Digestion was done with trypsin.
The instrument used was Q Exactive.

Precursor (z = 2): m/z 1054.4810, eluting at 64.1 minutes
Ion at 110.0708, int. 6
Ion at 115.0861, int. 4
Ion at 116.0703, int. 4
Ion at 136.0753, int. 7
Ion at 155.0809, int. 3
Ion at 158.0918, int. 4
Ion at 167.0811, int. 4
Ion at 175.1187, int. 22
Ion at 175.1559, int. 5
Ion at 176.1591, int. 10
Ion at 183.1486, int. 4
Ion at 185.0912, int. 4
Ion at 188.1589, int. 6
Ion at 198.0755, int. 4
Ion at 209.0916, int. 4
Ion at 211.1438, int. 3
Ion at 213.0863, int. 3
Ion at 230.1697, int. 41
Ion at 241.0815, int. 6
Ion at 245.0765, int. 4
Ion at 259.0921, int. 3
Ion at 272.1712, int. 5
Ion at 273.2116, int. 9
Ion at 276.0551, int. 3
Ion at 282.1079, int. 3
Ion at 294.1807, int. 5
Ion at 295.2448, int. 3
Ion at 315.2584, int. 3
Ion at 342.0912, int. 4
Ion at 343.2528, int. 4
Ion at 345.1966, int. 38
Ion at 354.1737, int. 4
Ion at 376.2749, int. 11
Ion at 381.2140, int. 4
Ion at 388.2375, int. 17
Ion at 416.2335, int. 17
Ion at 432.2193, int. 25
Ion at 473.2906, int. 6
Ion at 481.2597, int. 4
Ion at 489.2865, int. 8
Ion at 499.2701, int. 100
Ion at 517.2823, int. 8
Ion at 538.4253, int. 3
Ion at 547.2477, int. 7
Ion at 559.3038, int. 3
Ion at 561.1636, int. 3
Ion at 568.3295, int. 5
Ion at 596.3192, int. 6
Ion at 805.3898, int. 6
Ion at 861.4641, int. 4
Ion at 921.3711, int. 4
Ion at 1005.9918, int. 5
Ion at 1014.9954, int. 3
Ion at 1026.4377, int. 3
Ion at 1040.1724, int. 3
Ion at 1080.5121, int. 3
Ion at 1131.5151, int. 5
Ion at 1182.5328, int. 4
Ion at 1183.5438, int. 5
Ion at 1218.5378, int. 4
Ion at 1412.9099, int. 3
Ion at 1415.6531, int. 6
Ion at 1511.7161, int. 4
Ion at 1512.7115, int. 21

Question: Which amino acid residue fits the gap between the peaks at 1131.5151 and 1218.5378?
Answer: The observed gap, 87.0227, agrees with the residue mass of serine (S), 87.0320.

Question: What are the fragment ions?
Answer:
- 499.27: b3-H3PO4
- 230.17: cleaved tag
- 345.20: b1
- 432.22: y3
- 175.12: y1
- 388.24: a2
- 416.23: b2
- 547.25: y4
- 1415.65: b11-NH3
- 596.32: b4-H3PO4
- 1131.52: y9
- 294.18: internal-PPV
- 1218.54: y10
- 183.15: internal-PI-CO
- 158.09: y1-NH3
- 1511.72: y13
- 921.37: y7
- 381.21: internal-PPVS
- 245.08: internal-ED
- 185.09: internal-SP
- 167.08: internal-SP-H2O
- 211.14: internal-PI

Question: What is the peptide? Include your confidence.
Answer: [+229.1629]-DAT[+79.9663]PPVSPINMEDQER
Confidence in the match: confident

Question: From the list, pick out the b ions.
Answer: b1 and b2.

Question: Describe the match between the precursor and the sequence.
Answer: theoretical_mz=1054.4821; error=-1.0 ppm.

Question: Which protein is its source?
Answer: Transcription factor JunB (JUNB, P17275), residues 253 to 268.